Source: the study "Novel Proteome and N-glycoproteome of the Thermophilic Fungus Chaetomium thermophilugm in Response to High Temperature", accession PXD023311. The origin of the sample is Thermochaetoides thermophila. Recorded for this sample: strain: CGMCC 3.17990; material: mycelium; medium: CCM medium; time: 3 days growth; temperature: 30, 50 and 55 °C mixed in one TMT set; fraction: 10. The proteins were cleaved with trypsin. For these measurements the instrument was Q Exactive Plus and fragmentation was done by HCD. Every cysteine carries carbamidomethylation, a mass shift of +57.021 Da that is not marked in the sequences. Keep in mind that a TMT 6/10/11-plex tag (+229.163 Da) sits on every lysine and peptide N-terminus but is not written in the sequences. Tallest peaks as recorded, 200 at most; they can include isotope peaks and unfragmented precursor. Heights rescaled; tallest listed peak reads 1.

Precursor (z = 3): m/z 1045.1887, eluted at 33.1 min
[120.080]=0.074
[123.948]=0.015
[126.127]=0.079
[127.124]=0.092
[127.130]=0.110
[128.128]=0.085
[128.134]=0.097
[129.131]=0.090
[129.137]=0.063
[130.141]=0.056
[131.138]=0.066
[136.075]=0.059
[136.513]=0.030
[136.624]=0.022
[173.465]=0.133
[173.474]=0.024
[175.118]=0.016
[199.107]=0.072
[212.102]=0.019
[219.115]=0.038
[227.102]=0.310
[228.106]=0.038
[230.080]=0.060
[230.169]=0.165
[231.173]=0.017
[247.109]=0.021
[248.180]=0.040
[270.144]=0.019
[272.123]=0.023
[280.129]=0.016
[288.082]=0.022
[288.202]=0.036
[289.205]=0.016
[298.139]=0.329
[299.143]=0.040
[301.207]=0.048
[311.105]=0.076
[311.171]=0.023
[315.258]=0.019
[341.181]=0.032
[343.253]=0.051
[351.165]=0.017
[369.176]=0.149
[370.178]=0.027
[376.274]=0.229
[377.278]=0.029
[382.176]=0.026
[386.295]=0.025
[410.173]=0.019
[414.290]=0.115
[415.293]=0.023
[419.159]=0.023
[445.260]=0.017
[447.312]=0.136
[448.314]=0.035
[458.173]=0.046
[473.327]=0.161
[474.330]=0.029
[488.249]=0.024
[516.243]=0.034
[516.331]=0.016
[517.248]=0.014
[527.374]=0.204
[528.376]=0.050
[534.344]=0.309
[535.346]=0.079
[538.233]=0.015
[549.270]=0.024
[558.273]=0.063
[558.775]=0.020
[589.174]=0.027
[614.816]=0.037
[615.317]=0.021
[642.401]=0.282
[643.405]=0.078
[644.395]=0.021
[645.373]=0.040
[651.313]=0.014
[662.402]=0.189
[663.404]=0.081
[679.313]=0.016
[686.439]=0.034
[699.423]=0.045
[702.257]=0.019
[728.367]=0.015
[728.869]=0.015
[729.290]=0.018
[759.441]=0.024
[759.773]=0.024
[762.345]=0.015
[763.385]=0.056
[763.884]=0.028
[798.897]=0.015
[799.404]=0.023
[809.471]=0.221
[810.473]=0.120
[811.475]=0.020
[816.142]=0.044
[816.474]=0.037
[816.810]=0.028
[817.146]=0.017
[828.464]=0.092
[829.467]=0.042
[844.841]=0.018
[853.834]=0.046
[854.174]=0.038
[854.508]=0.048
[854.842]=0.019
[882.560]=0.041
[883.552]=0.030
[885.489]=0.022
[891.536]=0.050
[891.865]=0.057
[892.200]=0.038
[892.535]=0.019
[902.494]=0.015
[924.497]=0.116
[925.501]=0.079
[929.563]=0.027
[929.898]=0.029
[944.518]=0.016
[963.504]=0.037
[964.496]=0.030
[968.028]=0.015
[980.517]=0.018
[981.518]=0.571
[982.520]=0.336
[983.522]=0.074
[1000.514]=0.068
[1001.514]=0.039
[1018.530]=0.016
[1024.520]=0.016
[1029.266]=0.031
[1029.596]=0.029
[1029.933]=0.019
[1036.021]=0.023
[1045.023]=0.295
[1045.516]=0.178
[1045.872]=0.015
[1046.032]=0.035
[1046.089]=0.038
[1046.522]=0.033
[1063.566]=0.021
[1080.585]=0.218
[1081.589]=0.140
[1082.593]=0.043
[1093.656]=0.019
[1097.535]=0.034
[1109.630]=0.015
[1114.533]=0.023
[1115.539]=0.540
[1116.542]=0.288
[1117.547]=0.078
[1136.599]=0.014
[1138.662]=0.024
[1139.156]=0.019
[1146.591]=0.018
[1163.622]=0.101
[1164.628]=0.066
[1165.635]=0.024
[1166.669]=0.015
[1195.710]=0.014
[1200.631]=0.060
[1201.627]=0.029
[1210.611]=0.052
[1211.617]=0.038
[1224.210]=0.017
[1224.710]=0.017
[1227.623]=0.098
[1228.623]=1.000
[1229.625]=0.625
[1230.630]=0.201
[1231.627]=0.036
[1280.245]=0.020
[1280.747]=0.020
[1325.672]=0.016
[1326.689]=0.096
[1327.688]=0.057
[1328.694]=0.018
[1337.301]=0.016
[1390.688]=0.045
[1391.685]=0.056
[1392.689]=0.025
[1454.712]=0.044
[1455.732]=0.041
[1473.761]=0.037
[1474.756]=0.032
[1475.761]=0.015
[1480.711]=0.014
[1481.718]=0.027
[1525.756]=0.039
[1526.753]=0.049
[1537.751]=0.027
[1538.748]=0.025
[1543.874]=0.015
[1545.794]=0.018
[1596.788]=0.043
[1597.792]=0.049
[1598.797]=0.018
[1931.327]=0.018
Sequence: AILN(+0.98)GEGDDLPEAAFYM(+15.99)VGDFQSAK 99%
Mods: deamidation on N4 and oxidation on M17 | Elemental formula: C134[13C]8H215N29[15N]2O46S | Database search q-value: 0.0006 | Residues whose order the peaks leave open: none
Explained peaks: b10 (1228.623), b10 isotope (1229.625), y7 (981.518), b9 (1115.539), y7 isotope (982.520), internal PEA (298.139), internal PE (227.102), y3 (534.344), b9 isotope (1116.542), b4 (642.401), y1 (376.274), y5 (809.471), y8 (1080.585), b3 (527.374), b10 2nd isotope (1230.630), y4 (662.402), cleaved tag (230.169), internal PEAA (369.176), y8 isotope (1081.589), y2 (447.312), y5 isotope (810.473), y6 (924.497), b2 (414.290), reporter (127.130), y9-CH4SO (1163.622), y9 (1227.623), reporter (128.134), y10-CH4SO (1326.689), b6 (828.464), reporter (127.124), reporter (129.131), reporter (128.128), y4 isotope (663.404), reporter (126.127), y3 isotope (535.346), y6 isotope (925.501), b9 2nd isotope (1117.547), b4 isotope (643.405), internal YM(+15.99) (311.105), y7 2nd isotope (983.522), immonium F (120.080), internal PE-CO (199.107), b8 (1000.514), reporter (131.138), y9-CH4SO isotope (1164.628), reporter (129.137), a10 (1200.631), immonium Y (136.075), y10-CH4SO isotope (1327.688), y10 isotope (1391.685), reporter (130.141), b10-H2O (1210.611), b3 isotope (528.376), b14 isotope (1597.792), b13 isotope (1526.753), b1 (301.207), internal FYM(+15.99) (458.173), y10 (1390.688), b5 (699.423), b12 (1454.712), b14 (1596.788), y8 2nd isotope (1082.593), b6 isotope (829.467), y4-NH3 (645.373), internal PEA isotope (299.143), b13 (1525.756), b8 isotope (1001.514), internal PE isotope (228.106), b10-H2O isotope (1211.617), internal M(+15.99)V-CO (219.115), y11-CH4SO (1473.761), y7-H2O (963.504), b10 3rd isotope (1231.627), y2 isotope (448.314), b9-H2O (1097.535), internal PEAAF (516.243), y11-CH4SO isotope (1474.756), y7-NH3 (964.496), y1 isotope (377.278), a10 isotope (1201.627), internal PEAA isotope (370.178), y11 (1537.751), internal AFY (382.176), y10 2nd isotope (1392.689), y11 isotope (1538.748), a2 (386.295), y9-CH4SO 2nd isotope (1165.635), internal M(+15.99)VGD (419.159), internal EAA (272.123), b2 isotope (415.293), b7 (885.489), internal GDD (288.082), y4-H2O (644.395), internal M(+15.99)V (247.109), y8-NH3 (1063.566), y5 2nd isotope (811.475), internal YM(+15.99)V (410.173), y10-CH4SO 2nd isotope (1328.694), b14 2nd isotope (1598.797), cleaved tag isotope (231.173), y3-H2O (516.331), b11 (1325.672), internal PEA-H2O (280.129), y11-CH4SO 2nd isotope (1475.761), internal PEAAF isotope (517.248)